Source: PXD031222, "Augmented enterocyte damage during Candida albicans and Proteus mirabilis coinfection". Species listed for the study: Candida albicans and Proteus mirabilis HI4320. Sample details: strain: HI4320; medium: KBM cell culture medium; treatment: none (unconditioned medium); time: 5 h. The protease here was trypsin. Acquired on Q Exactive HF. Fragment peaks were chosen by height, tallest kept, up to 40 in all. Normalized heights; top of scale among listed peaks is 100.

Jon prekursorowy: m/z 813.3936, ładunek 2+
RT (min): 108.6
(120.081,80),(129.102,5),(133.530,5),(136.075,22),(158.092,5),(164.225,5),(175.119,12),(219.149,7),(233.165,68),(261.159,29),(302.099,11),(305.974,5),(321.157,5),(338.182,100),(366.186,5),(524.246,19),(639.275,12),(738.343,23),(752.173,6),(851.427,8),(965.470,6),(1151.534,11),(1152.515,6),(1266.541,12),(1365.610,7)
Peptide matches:
- LFVDGENIVDADYR, probability 99%
Modified residues: none
Chemical formula: C72H108N18O25
Theoretical neutral mass: 1624.7733 Da
Precursor mass error: -0.4 ppm
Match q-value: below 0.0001
Protein's organism: Proteus mirabilis
Stretches of unproven order: L1-F2, V3-D4, G5-E6, A11-D12
Explained peaks: 120.081 is imm F | 136.075 is imm Y | 158.092 is y1-NH3 | 175.119 is y1 | 233.165 is a2 | 261.159 is b2 | 302.099 is int(DGE) | 321.157 is y2-NH3 | 338.182 is y2 | 524.246 is y4 | 639.275 is y5 | 738.343 is y6 | 851.427 is y7 | 965.470 is y8 | 1151.534 is y10